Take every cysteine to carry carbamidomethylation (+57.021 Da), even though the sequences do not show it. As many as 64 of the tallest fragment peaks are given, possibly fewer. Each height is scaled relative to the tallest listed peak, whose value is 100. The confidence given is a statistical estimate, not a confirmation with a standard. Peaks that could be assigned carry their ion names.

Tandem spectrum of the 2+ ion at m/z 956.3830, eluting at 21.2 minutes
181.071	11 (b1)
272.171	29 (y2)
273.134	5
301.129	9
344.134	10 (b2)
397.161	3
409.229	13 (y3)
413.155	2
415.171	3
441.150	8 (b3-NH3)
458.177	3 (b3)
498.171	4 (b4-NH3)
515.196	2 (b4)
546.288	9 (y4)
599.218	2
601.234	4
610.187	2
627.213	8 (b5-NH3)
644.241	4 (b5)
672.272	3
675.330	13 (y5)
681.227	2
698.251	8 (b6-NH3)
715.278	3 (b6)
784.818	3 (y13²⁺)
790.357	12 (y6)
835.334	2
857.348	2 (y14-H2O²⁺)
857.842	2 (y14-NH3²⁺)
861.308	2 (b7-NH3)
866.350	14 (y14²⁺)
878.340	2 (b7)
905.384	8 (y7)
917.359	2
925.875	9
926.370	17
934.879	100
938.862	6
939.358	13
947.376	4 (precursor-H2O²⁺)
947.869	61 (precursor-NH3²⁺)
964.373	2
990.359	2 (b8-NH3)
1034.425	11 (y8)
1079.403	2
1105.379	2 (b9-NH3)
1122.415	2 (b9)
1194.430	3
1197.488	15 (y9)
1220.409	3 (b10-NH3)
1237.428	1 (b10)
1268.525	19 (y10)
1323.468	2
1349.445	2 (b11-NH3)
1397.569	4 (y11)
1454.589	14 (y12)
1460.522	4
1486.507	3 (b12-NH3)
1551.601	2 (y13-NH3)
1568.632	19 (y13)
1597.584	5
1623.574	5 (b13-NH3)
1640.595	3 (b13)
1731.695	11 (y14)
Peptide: [Carbamyl]-HYNGEAYEDDEHHPR, very high, 99%
Modifications: carbamylation on the N-terminus
Theoretical neutral mass: 1910.7568 Da
Mass error: -2.8 ppm
Matched intensity: 64%
Species: Homo sapiens
Precursor neutral mass: 1910.751 Da

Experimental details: Species of origin: Homo sapiens. Conditions of this sample: strain: BT-474; material: cultured breast cancer cells; extract: full proteome, hydrophilic strong anion exchange fractionation; fraction: 24. Protease for the digest: trypsin. Precursors were fragmented using HCD.